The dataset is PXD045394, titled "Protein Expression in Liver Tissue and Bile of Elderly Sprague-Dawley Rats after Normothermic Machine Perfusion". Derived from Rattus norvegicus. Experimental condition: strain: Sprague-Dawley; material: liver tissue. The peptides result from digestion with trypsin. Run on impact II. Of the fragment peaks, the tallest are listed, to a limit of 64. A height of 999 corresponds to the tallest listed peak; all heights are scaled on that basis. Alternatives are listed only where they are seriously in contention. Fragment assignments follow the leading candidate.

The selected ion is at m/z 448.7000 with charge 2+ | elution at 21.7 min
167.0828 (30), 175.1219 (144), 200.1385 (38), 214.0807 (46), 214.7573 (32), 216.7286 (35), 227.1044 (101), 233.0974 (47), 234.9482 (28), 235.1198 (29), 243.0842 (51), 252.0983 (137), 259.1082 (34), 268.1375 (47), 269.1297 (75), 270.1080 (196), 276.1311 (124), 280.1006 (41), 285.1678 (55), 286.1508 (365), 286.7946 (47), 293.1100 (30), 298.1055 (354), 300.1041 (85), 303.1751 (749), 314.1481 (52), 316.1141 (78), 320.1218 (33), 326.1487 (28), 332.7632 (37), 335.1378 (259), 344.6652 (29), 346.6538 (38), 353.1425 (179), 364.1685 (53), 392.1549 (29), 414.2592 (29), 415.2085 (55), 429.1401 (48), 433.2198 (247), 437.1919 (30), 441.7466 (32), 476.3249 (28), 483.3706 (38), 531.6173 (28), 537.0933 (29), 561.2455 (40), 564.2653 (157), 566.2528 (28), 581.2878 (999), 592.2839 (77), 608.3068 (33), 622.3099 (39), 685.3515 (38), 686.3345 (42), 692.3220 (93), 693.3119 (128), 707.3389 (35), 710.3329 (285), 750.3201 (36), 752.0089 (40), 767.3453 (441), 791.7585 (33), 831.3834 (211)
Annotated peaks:
175.1219	y1
303.1751	y2
581.2878	y4
710.3329	y5
767.3453	y6
316.1141	b3
285.1678	y2-H2O
286.1508	y2-NH3
433.2198	y3-NH3
564.2653	y4-NH3
692.3220	y5-H2O
693.3119	y5-NH3
750.3201	y6-NH3
298.1055	b3-H2O
429.1401	b4-H2O
Sequence: EGEMFQR
Estimated confidence: confident, 99%
Monoisotopic mass: 895.3858 Da
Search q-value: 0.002
Source protein: Kynurenine/alpha-aminoadipate aminotransferase, mitochondrial (Aadat, Q64602)
Residues: 64-70
Neutral mass: 895.385 Da
Cleavage: one end was not made by the enzyme